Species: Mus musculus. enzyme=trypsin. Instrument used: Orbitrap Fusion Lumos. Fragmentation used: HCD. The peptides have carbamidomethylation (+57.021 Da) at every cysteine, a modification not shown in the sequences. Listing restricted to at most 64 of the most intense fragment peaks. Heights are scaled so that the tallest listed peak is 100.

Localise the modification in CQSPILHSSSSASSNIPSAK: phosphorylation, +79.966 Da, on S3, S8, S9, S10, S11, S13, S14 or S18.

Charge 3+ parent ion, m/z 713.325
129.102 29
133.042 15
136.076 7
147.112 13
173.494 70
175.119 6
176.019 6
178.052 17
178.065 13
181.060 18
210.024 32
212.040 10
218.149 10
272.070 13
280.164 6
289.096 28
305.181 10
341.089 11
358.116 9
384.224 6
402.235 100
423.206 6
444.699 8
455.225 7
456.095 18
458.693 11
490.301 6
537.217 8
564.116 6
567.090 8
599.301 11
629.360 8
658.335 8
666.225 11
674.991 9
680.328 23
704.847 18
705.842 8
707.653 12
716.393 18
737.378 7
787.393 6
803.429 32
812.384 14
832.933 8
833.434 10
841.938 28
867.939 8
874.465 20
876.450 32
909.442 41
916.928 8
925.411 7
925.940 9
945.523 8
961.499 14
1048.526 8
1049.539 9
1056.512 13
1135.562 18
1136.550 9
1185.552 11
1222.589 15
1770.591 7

The observation of b3 at 456.095, y14(2+) at 680.328 and y17(2+) at 841.938 is consistent with S3 and inconsistent with S8. ion(s): y14(2+) at 680.328, y17(2+) at 841.938 and y12 at 1135.562 | fits: S3 | does not fit: S9. When tested against y14(2+) at 680.328, y17(2+) at 841.938 and y12 at 1135.562, the placement at S3 holds and the placement at S10 does not. The peptide is CQS[Phospho]PILHSSSSASSNIPSAK; the site is S3.

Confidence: 0.99
Fragment annotation: 402.235 (y4), 876.450 (y18-98(2+)), 803.429 (y8), 129.102 (y1-18), 289.096 (b2), 841.938 (y17(2+)), 680.328 (y14(2+)), 874.465 (y9), 1135.562 (y12), 456.095 (b3), 716.393 (y7), 1222.589 (y13), 133.042 (a1), 961.499 (y10), 147.112 (y1), 272.070 (b2-17), 707.653 (precursor-17(3+)), 666.225 (b5), 458.693 (b7(2+)), 833.434 (y17-17(2+)), 305.181 (y3), 218.149 (y2), 358.116 (b3-98), 537.217 (b9-17(2+)), 629.360 (y6), 832.933 (y17-18(2+)), 1048.526 (y11), 916.928 (y18-17(2+)), 384.224 (y4-18)